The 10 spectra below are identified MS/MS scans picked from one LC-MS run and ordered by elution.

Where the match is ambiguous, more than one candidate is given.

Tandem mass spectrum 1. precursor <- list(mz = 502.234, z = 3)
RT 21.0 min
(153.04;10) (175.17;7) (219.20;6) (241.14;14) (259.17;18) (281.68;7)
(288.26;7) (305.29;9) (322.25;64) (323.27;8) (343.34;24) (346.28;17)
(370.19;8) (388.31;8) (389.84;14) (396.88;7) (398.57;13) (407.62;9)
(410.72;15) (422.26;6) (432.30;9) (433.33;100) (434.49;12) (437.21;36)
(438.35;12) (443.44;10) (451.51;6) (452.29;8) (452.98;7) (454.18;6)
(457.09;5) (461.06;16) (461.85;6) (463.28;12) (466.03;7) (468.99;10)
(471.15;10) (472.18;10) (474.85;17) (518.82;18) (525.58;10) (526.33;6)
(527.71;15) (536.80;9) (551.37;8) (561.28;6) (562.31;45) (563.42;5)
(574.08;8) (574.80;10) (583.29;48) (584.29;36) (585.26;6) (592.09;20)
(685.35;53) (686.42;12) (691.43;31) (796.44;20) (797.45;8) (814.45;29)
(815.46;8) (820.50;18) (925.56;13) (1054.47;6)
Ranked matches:
1) [iTRAQ8plex]-QEEETM[Oxidation]DFR (prob. 99%)
Fragment ions: {"b1": 433.33, "y2": 322.25, "y5": 685.35, "b7-18^2": 583.29, "b2": 562.31, "y3": 437.21, "b3": 691.43, "y6": 814.45, "y5^2": 343.34, "b4": 820.50, "b3^2": 346.28, "b4^2": 410.72, "b1 isotope": 434.49, "y7-18^2": 463.28, "y5 isotope": 686.42, "y3 isotope": 438.35, "y8^2": 536.80, "y6^2": 407.62, "y2-17": 305.29, "y6 isotope": 815.46, "b5-18^2": 452.29, "y1": 175.17, "b2^2": 281.68, "y8-18": 1054.47, "y3^2": 219.20, "b2 isotope": 563.42}

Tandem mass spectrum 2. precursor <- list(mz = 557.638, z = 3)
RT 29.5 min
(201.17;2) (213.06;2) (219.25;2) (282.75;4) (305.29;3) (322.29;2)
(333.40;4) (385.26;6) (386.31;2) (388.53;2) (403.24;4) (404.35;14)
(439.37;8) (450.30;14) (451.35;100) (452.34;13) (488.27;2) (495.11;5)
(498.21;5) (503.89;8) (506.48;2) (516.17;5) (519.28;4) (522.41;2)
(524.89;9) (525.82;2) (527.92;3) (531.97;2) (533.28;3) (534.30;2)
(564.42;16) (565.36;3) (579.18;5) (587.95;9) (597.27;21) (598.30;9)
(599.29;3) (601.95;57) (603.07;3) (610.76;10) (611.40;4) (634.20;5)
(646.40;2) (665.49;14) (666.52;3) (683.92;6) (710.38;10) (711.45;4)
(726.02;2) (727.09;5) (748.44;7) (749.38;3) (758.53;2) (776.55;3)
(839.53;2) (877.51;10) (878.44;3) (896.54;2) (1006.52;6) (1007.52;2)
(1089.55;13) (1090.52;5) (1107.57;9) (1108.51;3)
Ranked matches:
1) [iTRAQ8plex]-VDDNEETIK[iTRAQ8plex] (prob. 99%)
Fragment ions: {"y1": 451.35, "b8-18^2": 601.95, "y2": 564.42, "b1": 404.35, "y3": 665.49, "y1 isotope": 452.34, "b7-18": 1089.55, "b5": 877.51, "b8^2": 610.76, "b7": 1107.57, "b6^2": 503.89, "b5^2": 439.37, "b4": 748.44, "b6": 1006.52, "y2^2": 282.75, "y3^2": 333.40, "y4-18": 776.55, "y2 isotope": 565.36, "b7 isotope": 1108.51, "b5 isotope": 878.44, "b4 isotope": 749.38, "y3 isotope": 666.52, "b6 isotope": 1007.52}

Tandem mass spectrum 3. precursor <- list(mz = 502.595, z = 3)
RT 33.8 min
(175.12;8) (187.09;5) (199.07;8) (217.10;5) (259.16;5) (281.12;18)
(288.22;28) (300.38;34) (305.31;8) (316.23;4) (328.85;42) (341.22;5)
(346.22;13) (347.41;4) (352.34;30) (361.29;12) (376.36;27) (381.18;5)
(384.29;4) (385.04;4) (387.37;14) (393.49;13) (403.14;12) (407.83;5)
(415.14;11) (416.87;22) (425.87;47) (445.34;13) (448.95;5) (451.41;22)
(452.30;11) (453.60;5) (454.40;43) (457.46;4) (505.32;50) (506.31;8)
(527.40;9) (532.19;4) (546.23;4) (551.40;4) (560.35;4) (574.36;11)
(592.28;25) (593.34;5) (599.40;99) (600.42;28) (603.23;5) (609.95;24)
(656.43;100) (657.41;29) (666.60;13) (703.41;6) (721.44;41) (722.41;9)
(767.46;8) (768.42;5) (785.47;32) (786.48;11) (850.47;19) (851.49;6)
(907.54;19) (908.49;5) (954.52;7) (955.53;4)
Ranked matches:
1) [iTRAQ8plex]-AESEEGPDVLR (prob. 99%)
Fragment ions: {"y6": 656.43, "y5": 599.40, "b2": 505.32, "b5^2": 425.87, "b6^2": 454.40, "y6^2": 328.85, "b4": 721.44, "y5^2": 300.38, "y7": 785.47, "y6 isotope": 657.41, "y2": 288.22, "y5 isotope": 600.42, "b1": 376.36, "b3": 592.28, "b9^2": 609.95, "b5-18^2": 416.87, "b6": 907.54, "b5": 850.47, "y3": 387.37, "b10^2": 666.60, "y7^2": 393.49, "b6-18^2": 445.34, "b4^2": 361.29, "y7 isotope": 786.48, "b3-18": 574.36, "b4 isotope": 722.41, "y1": 175.12, "b2 isotope": 506.31, "y7-18": 767.46, "b4-18": 703.41, "b5 isotope": 851.49, "b3 isotope": 593.34, "b6 isotope": 908.49, "y7-18^2": 384.29, "b8^2": 560.35, "b8-18^2": 551.40}

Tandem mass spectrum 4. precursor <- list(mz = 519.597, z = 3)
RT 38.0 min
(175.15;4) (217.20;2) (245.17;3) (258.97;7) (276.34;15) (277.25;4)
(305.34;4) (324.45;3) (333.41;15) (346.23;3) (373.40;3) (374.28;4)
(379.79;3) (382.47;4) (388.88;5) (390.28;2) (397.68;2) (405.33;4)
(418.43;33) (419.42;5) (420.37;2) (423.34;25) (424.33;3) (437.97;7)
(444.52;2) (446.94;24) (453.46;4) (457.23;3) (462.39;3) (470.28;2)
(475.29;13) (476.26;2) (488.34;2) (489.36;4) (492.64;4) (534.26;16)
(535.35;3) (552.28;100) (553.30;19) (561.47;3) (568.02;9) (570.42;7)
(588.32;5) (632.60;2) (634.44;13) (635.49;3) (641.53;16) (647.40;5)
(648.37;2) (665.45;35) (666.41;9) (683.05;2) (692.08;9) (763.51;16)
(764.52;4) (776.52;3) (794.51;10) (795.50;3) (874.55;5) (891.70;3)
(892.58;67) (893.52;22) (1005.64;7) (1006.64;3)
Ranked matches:
1) [iTRAQ8plex]-LTDEEIEM[Oxidation]TR (prob. 99%)
Fragment ions: {"y4": 552.28, "b5": 892.58, "y5": 665.45, "b1": 418.43, "y3": 423.34, "b5^2": 446.94, "b5 isotope": 893.52, "y4 isotope": 553.30, "b4": 763.51, "y4-18": 534.26, "b8^2": 641.53, "y2": 276.34, "y5^2": 333.41, "b3": 634.44, "y6": 794.51, "y5 isotope": 666.41, "b9^2": 692.08, "b7^2": 568.02, "b6": 1005.64, "y9^2": 570.42, "b1 isotope": 419.42, "b5-18": 874.55, "y5-18": 647.40, "b4 isotope": 764.52, "y1": 175.15, "y3-18": 405.33, "y3 isotope": 424.33, "y6 isotope": 795.50, "y7^2": 462.39, "b6 isotope": 1006.64, "y6-18": 776.52, "b3 isotope": 635.49}

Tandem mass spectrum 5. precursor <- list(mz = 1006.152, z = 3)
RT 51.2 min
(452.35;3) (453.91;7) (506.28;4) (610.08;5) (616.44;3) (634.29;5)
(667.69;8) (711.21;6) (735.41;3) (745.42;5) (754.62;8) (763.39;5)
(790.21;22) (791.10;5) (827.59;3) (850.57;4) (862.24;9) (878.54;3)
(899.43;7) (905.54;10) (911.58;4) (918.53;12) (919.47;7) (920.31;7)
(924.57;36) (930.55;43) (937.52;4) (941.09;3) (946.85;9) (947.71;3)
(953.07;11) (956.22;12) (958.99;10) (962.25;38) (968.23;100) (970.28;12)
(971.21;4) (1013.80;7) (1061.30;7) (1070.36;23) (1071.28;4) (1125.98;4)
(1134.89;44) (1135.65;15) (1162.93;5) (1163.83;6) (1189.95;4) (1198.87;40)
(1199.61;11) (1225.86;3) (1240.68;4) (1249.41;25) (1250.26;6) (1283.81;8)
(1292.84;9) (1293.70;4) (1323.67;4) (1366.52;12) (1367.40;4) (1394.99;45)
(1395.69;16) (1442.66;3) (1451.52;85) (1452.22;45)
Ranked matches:
1) [iTRAQ8plex]-FLQGRPSQDSSAGSDTSLEGATSM[Oxidation]GLP (prob. 99%)
Fragment ions: {"b26^2": 1451.52, "b25^2": 1394.99, "b19^2": 1134.89, "b21^2": 1198.87, "b22^2": 1249.41, "b18^2": 1070.36, "b12^2": 790.21, "b16^2": 970.28, "b24^2": 1366.52, "b23^2": 1292.84, "b14^2": 862.24, "b11^2": 754.62, "b5^2": 453.91, "b8^2": 610.08, "b1": 452.35}

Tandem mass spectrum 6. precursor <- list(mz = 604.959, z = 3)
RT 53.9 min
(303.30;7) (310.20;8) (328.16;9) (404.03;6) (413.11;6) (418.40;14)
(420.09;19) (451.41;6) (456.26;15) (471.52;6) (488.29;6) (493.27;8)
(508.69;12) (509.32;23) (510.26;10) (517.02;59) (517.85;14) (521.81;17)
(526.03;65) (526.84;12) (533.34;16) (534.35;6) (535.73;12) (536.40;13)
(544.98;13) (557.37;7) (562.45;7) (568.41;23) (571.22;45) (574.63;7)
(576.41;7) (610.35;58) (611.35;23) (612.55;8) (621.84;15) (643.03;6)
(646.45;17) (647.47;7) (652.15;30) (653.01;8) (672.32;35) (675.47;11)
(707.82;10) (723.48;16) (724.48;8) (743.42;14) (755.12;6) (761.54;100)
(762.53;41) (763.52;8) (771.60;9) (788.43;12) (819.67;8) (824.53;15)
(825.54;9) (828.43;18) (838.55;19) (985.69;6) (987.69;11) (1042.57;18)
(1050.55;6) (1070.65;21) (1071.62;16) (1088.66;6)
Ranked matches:
1) [iTRAQ8plex]-LQEYFGVTDGAGDH (prob. 99%)
Fragment ions: {"y6": 571.22, "y7": 672.32, "b4": 838.55, "b6": 1042.57, "y9": 828.43, "b8^2": 621.84, "y5": 456.26, "b11^2": 743.42, "b1": 418.40, "b3": 675.47, "b10^2": 707.82, "y3": 328.16, "y3-18": 310.20, "b7-18^2": 562.45, "b5": 985.69, "y10^2": 488.29}

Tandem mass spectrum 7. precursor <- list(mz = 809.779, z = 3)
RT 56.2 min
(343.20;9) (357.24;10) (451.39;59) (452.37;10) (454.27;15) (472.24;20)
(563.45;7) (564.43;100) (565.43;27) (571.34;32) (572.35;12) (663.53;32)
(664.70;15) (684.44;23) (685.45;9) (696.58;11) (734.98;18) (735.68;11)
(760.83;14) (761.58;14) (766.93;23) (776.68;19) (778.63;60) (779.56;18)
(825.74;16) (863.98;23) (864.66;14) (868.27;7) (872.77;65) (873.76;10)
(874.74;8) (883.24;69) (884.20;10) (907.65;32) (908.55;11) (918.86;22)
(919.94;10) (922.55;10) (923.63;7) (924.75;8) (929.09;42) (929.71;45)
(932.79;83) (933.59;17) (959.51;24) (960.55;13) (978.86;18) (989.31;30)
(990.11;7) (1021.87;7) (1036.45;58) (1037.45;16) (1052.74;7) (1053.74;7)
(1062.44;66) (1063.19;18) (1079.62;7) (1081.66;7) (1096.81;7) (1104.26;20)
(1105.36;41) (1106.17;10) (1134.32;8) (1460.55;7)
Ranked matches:
1) [Acetyl]-SGGLDVLQM[Oxidation]K[iTRAQ8plex]EEDVLK[iTRAQ8plex] (prob. 99%)
Fragment ions: {"y2": 564.43, "b14^2": 932.79, "b13^2": 883.24, "y9^2": 872.77, "y4": 778.63, "y1": 451.39, "y12^2 or y6": 1036.45, "y10^2": 929.09, "b6": 571.34, "y5": 907.65, "y3": 663.53, "b15^2": 989.31, "y2 isotope": 565.43, "b9": 959.51, "y15^3": 766.93, "b7": 684.44, "b5": 472.24, "y11^2": 978.86, "y4 isotope": 779.56, "y7^2": 734.98, "b12^2": 825.74, "b5-18": 454.27, "y3 isotope": 664.70, "b11^2 or y15-18^3": 760.83, "b9 isotope": 960.55, "b6 isotope": 572.35, "y5 isotope": 908.55, "b10^2": 696.58, "y1 isotope": 452.37, "b4": 357.24, "b7 isotope": 685.45}

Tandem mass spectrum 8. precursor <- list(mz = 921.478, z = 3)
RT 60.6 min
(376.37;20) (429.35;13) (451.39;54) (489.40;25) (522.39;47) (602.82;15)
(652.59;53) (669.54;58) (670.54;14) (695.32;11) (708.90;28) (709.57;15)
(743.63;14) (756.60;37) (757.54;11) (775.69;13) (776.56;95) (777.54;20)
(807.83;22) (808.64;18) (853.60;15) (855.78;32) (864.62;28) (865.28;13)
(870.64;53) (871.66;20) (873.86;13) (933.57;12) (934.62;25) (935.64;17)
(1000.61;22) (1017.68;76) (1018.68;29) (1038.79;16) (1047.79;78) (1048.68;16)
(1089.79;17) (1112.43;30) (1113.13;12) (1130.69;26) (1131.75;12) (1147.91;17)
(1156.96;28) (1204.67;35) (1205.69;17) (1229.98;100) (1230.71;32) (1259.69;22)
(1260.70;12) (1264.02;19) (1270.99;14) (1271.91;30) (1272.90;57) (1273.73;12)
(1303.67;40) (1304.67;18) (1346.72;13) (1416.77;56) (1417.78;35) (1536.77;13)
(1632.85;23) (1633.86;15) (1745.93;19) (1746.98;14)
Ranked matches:
1) [iTRAQ8plex]-AIGTEPDTDVLSEIM[Oxidation]NSFAK[iTRAQ8plex] (prob. 90%)
Fragment ions: {"b5": 776.56, "b17^2": 1047.79, "y6": 1017.68, "y3": 669.54, "b11": 1416.77, "y1": 451.39, "y5": 870.64, "b10^2": 652.59, "y2": 522.39, "b10": 1303.67, "y4": 756.60, "b9": 1204.67, "b11 isotope": 1417.78, "b18-18^2": 1112.43, "y6 isotope": 1018.68, "b11^2": 708.90, "b19^2": 1156.96, "b14-18^2": 864.62, "y7": 1130.69, "b2": 489.40, "b13": 1632.85, "y6-17": 1000.61, "y8": 1259.69, "b1": 376.37, "b5 isotope": 777.54, "y5 isotope": 871.66, "b14": 1745.93, "b10 isotope": 1304.67, "b9 isotope": 1205.69, "b19-18^2": 1147.91, "b8": 1089.79, "b17-18^2": 1038.79, "b13 isotope": 1633.86, "y5-17": 853.60, "b12-18^2": 743.63, "b14 isotope": 1746.98, "y3 isotope": 670.54, "b14^2": 873.86, "y9": 1346.72, "y8 isotope": 1260.70, "y7 isotope": 1131.75, "y4 isotope": 757.54}

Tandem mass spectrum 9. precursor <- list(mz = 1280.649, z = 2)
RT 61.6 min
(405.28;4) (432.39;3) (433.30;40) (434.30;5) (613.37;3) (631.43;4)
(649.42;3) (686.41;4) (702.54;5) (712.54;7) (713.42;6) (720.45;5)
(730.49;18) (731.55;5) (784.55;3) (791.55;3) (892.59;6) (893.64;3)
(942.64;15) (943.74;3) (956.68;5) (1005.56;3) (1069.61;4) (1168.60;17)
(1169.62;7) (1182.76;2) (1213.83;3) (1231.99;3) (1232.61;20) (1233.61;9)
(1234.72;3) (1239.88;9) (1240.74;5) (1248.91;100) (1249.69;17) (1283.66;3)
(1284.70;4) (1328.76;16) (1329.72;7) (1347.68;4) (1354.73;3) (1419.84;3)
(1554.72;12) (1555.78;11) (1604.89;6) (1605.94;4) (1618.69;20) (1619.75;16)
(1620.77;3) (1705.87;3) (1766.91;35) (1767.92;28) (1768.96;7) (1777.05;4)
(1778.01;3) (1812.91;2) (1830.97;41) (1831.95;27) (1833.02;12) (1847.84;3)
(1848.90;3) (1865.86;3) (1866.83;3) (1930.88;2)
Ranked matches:
1) [iTRAQ8plex]-QPTVPDSLADYITAAYVEM[Oxidation]R (prob. 99%)
Fragment ions: {"y16": 1830.97, "b1": 433.30, "y16 isotope": 1831.95, "y14": 1618.69, "y10": 1232.61, "b4": 730.49, "y14 isotope": 1619.75, "b10": 1328.76, "b6": 942.64, "y10 isotope": 1233.61, "b4-18": 712.54, "b12": 1604.89, "b4 isotope": 731.55, "a4": 702.54, "y11": 1347.68, "b3": 631.43, "y9": 1069.61, "b12 isotope": 1605.94, "b14": 1777.05, "a1": 405.28, "b3-18": 613.37, "b6 isotope": 943.74, "y6": 784.55, "b14 isotope": 1778.01, "b13": 1705.87, "b9": 1213.83, "y16-18": 1812.91}

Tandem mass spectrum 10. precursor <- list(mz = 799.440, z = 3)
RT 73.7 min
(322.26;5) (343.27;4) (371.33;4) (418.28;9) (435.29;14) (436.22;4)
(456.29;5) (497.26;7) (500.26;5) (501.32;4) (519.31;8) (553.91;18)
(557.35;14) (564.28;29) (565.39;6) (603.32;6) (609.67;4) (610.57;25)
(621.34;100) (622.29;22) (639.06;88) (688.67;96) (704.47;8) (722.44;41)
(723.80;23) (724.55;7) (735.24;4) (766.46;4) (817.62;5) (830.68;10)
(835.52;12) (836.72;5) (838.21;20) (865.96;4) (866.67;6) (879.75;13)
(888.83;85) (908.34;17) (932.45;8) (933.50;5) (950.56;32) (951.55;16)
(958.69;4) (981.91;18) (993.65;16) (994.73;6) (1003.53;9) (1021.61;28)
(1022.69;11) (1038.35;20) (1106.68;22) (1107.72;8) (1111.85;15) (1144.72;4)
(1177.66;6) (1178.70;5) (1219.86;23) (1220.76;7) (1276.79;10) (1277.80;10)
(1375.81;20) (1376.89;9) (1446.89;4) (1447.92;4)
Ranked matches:
1) [iTRAQ8plex]-ITPVDYLLGVADLTGELM[Oxidation]R (prob. 99%)
Fragment ions: {"y5": 621.34, "b10^2": 688.67, "b9^2": 639.06, "b14^2": 888.83, "y6": 722.44, "y8": 950.56, "y4": 564.28, "y9": 1021.61, "b8^2": 610.57, "b8": 1219.86, "b11^2": 723.80, "b7": 1106.68, "y5 isotope": 622.29, "b17^2": 1038.35, "b10": 1375.81, "b13^2": 838.21, "b7^2": 553.91, "b15-18^2": 908.34, "b6": 993.65, "y8 isotope": 951.55, "b18^2": 1111.85, "y3": 435.29, "b14-18^2": 879.75, "y7": 835.52, "y9 isotope": 1022.69, "b5": 830.68, "b9": 1276.79, "b9 isotope": 1277.80, "y9-18": 1003.53, "b10 isotope": 1376.89, "y6-18": 704.47, "y8-18": 932.45, "b2": 519.31, "b7 isotope": 1107.72, "b8 isotope": 1220.76, "b6 isotope": 994.73, "y5-18": 603.32, "y11": 1177.66, "y4 isotope": 565.39, "y2": 322.26, "y11 isotope": 1178.70, "y3 isotope": 436.22, "b11": 1446.89, "b11 isotope": 1447.92}

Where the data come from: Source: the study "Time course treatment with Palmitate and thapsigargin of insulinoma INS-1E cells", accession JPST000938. The sample material stems from Rattus rattus. Proteins were cut into peptides with trypsin. Mass spectrometer LTQ Orbitrap Velos, fragmentation CID. MS2 resolution: low (0.5 m/z tolerance).